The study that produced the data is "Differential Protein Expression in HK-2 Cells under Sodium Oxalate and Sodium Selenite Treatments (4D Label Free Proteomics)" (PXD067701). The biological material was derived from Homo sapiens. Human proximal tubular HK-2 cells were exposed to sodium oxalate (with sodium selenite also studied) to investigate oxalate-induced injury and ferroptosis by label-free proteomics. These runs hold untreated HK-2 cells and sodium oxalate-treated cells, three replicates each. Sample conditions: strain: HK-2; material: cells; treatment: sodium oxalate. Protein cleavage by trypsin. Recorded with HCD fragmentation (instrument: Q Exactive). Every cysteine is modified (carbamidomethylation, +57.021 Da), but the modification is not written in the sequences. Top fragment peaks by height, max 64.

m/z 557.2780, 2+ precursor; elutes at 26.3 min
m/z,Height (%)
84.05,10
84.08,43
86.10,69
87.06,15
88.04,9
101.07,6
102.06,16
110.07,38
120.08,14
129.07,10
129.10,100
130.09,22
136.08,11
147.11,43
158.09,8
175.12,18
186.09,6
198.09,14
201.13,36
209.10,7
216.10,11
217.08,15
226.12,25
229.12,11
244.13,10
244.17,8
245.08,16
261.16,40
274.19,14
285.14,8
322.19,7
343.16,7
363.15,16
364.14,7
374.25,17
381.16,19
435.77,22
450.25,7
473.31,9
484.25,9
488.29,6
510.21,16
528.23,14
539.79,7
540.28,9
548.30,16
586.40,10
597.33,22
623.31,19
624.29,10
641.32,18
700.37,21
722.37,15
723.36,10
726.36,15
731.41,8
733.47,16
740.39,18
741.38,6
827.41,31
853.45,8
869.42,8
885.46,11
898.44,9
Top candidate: AGSATEFQFR
How sure: 0.99
Formula: C49H72N14O16
Mass error: +14.7 ppm
Cleavages seen: 8 of 9
Specificity: one end was not made by the enzyme
Order not fixed by the main ion series: A1-G2
Peak identities: imm E-H2O 84.05 | a2 101.07 | imm E 102.06 | imm F 120.08 | b2 129.07 | y1-NH3 158.09 | y1 175.12 | b3-H2O 198.09 | b3 216.10 | y2 322.19 | y3 450.25 | y8-H2O++ 484.25 | y4 597.33 | y5 726.36 | y6 827.41 | y7 898.44